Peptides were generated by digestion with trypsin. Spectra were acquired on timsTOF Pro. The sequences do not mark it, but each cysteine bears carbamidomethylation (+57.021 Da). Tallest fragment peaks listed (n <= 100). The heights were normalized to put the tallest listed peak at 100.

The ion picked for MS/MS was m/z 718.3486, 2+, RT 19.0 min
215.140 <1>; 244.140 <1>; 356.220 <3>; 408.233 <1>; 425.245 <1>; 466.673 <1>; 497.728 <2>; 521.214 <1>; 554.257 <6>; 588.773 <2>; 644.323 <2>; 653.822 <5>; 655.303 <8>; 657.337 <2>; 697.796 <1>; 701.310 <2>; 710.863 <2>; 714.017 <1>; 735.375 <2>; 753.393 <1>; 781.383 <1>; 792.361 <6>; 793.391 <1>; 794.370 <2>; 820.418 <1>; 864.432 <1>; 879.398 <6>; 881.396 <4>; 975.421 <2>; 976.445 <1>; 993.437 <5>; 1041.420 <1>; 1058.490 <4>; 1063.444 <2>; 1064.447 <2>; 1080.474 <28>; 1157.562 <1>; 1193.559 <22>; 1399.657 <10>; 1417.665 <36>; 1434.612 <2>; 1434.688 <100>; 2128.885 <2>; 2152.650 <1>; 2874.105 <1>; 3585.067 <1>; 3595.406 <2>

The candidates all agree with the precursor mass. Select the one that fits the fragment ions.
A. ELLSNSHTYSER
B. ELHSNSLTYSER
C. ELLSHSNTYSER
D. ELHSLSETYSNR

(A)
Matched ions (b and y): 11 for A, 5 for B, 8 for C and 2 for D.

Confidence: very strong
Explained peaks:
215.140  a2
356.220  b3
425.245  b4-H2O
554.257  y4
588.773  y10-NH3 2+
644.323  b6
653.822  y11 2+
655.303  y5
753.393  a7
781.383  b7
792.361  y6
864.432  b8-H2O
879.398  y7
975.421  y8-H2O
993.437  y8
1063.444  y9-NH3
1064.447  y9-NH3 isotope
1080.474  y9
1193.559  y10